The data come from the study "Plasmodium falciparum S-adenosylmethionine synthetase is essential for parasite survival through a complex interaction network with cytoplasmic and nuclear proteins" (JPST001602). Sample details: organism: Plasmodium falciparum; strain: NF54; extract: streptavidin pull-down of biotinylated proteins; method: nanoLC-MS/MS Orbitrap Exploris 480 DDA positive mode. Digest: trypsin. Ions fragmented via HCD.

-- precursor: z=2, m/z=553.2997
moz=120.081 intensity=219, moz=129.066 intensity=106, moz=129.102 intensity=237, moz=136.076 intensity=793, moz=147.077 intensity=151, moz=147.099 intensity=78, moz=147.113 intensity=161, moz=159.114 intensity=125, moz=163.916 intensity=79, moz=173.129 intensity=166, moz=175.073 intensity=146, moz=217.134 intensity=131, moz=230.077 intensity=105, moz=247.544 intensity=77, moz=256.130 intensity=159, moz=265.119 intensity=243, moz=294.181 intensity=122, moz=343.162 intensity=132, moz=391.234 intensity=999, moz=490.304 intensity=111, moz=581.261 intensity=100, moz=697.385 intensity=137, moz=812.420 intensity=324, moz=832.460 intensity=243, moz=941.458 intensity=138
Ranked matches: {"SSVDNLVPFK": "99%"}
Modified residues: none
Molecular formula: C50H80N12O16
Calculated mass: 1104.5815 Da
Error: +3.0 ppm
Bonds covered: 6 of 9
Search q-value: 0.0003
Neutral mass: 1104.585 Da
Order not fixed by the main ion series: D4-L6
Interpreted peaks:
120.081: F immonium
129.102: y(1)-H2O
147.077: a(2)
147.113: y(1)
175.073: b(2)
230.077: int(DN)
256.130: b(3)-H2O
294.181: y(2)
343.162: int(DNL)
391.234: y(3)
490.304: y(4)
812.420: b(8)
832.460: y(7)
941.458: b(9)-H2O